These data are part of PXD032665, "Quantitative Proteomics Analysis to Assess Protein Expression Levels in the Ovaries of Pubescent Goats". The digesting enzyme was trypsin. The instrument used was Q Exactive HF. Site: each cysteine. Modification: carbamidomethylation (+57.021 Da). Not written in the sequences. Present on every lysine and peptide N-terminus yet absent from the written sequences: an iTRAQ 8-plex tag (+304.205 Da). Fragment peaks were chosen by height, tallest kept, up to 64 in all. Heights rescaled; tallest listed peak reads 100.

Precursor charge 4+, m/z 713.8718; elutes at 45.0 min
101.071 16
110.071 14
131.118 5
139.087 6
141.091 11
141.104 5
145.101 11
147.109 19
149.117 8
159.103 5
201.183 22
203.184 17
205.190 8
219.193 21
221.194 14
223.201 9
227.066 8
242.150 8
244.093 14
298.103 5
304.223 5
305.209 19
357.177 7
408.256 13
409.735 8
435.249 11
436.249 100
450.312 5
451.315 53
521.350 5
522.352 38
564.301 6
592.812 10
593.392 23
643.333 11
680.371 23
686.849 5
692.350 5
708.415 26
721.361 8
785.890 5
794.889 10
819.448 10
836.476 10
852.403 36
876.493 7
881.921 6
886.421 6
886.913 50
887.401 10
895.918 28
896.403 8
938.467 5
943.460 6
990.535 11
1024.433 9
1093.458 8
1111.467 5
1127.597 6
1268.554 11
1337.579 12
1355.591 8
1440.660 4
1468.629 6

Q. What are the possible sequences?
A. MPFPVNHGTSSEDSLLQDAAK (0.99)

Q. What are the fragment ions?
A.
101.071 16 imm(Q)
110.071 14 imm(H)
131.118 5 none
139.087 6 none
141.091 11 none
141.104 5 none
145.101 11 none
147.109 19 none
149.117 8 none
159.103 5 none
201.183 22 none
203.184 17 none
205.190 8 none
219.193 21 none
221.194 14 none
223.201 9 none
227.066 8 none
242.150 8 internal LQ
244.093 14 internal QD
298.103 5 none
304.223 5 none
305.209 19 none
357.177 7 internal LQD
408.256 13 a1
409.735 8 y5-H2O 2+
435.249 11 none
436.249 100 b1
450.312 5 none
451.315 53 y1
521.350 5 none
522.352 38 y2
564.301 6 b7 2+
592.812 10 b8 2+
593.392 23 y3
643.333 11 b9 2+
680.371 23 b3
686.849 5 b10 2+
692.350 5 internal PFPVNH
708.415 26 y4
721.361 8 b11-H2O 2+
785.890 5 b12-H2O 2+
794.889 10 b12 2+
819.448 10 y5-NH3
836.476 10 y5
852.403 36 b13 2+
876.493 7 b5
881.921 6 none
886.421 6 none
886.913 50 b14-H2O 2+
887.401 10 b14-NH3 2+
895.918 28 b14 2+
896.403 8 none
938.467 5 none
943.460 6 b15-H2O 2+
990.535 11 b6
1024.433 9 none
1093.458 8 none
1111.467 5 none
1127.597 6 b7
1268.554 11 none
1337.579 12 none
1355.591 8 none
1440.660 4 none
1468.629 6 none